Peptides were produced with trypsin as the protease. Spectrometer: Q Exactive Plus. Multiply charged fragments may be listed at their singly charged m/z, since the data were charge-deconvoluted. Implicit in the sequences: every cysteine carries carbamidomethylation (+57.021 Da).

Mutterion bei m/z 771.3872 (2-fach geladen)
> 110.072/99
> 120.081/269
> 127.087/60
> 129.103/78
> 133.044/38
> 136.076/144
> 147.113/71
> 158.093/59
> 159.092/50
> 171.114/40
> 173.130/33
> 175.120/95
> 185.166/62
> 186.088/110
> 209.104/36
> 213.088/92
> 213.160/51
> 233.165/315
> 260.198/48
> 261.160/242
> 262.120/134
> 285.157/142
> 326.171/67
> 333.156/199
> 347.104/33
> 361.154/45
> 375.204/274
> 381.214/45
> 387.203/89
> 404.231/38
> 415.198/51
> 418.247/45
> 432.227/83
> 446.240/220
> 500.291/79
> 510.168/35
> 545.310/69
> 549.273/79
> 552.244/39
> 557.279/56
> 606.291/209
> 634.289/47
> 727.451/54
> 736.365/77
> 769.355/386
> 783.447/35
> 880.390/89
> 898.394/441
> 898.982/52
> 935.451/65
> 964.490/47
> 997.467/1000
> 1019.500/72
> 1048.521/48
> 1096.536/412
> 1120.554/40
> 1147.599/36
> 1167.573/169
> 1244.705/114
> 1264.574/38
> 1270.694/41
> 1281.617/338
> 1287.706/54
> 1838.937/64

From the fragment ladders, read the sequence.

The 2+ precursor at m/z 771.3872 corresponds to a neutral mass of 1540.760 Da.

y ions read from the C-terminal end; the starting point is water plus a proton (19.018):
y1 147.113: +128.095 = K
y2 260.198: +113.085 = L/I
y4 549.273: +289.075 = a gap that could be C(+57.02) + E
y5 606.291: +57.018 = G
y6 769.355: +163.064 = Y
y7 898.394: +129.039 = E
y8 997.467: +99.073 = V
y9 1096.536: +99.069 = V
y10 1167.573: +71.037 = A
y11 1281.617: +114.044 = N
Subtracting the last y ion from MH+: 260.15 = a gap that could be F + L/I

In the b series, reading runs from the N-terminus and begins at a proton (1.007):
b2 261.160: +260.153 = a gap that could be F + L/I
b3 375.204: +114.044 = N
b4 446.240: +71.036 = A
b5 545.310: +99.070 = V

Together the steps give [gap 260.153]NAVVEYG[gap 289.075]LK, with each open stretch written as its mass. Read L as L or I.

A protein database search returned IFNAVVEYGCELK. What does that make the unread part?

The gap of 260.153 is IF, calculated 260.152.
The gap of 289.075 is C(cam)E, calculated 289.073.
Total: 1540.760 Da calculated, 1540.760 Da from the precursor.

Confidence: 99%
Peak annotations: 120.08: imm F; 129.10: y1-H2O; 133.04: imm C(cam); 136.08: imm Y; 147.11: y1; 158.09: int(NA-CO); 171.11: int(AV); 186.09: int(NA); 233.17: a2; 260.20: y2; 261.16: b2; 262.12: int(FN); 285.16: int(NAV); 333.16: int(FNA); 347.10: int(GCE); 375.20: b3; 418.25: a4; 432.23: int(FNAV); 446.24: b4; 510.17: int(EYGC); 545.31: b5; 549.27: y4; 606.29: y5; 769.36: y6; 880.39: y7-H2O; 898.39: y7; 997.47: y8; 1096.54: y9; 1167.57: y10; 1264.57: b11-H2O; 1281.62: y11